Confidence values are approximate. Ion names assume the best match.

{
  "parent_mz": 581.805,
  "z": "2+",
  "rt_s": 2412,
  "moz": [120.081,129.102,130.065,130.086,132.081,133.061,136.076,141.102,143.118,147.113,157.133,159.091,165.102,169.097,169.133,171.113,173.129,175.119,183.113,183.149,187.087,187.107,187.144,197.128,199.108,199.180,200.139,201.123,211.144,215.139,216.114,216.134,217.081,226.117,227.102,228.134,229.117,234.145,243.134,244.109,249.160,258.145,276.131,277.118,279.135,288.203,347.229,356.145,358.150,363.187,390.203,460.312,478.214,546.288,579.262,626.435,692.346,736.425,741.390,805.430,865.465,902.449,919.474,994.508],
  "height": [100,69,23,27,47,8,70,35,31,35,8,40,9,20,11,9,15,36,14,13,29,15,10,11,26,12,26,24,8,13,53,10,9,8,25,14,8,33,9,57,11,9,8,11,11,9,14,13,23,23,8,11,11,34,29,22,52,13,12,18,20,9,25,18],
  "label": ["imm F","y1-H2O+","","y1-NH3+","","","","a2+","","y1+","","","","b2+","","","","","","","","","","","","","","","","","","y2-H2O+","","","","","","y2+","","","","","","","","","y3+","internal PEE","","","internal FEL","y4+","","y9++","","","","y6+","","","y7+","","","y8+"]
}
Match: APEEFELLSK, 99%
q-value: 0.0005 | Protein: Trimethyllysine dioxygenase, mitochondrial (Tmlhe, Q91ZE0) | Species: Mus musculus | Measured neutral mass: 1161.595 Da

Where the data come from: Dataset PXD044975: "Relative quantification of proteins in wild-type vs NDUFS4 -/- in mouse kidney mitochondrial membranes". In terms of species, the sample is from Mus musculus. Recorded for this sample: material: kidney mitochondrial membranes; genotype: wild type; health: healthy; time: age 4-5 weeks. Digestion was done with trypsin. Acquired on Q Exactive HF with HCD.